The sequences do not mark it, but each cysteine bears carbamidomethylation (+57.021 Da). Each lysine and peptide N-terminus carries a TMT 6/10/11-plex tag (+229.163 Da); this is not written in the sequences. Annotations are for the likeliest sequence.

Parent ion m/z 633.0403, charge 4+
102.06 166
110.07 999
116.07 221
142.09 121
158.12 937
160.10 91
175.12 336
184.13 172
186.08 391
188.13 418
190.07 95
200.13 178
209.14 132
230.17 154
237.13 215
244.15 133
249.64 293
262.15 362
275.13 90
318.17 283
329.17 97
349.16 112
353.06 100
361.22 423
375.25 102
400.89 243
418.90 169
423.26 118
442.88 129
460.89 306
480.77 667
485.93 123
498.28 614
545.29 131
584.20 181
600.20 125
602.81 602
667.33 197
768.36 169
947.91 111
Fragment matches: 102.06: immonium E | 110.07: immonium H | 175.12: y1 | 209.14: int HV-CO | 230.17: tag ion | 237.13: int HV | 249.64: y4++ | 262.15: y2 | 275.13: int HH | 318.17: y5++ | 361.22: y3 | 423.26: b3++ | 480.77: b4++ | 498.28: y4 | 545.29: b5++ | 602.81: b6++ | 667.33: b7++ | 768.36: b9++ | 947.91: b12++
Top hit: KEEDEDESDEDDHHVSR (99%)
Modified residues: only the fixed ones | Formula: C96[13C]8H159N27[15N]2O44 | Calculated monoisotopic mass: 2528.1305 Da | Error: +0.6 ppm | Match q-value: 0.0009 | Protein: Histidine-rich calcium-binding protein (Hrc, Q9WVE4) | Protein positions: 317-333

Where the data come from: Origin (species): Mus musculus. The proteins underwent trypsin digestion. The measurements used Q Exactive as the mass spectrometer and HCD for fragmentation.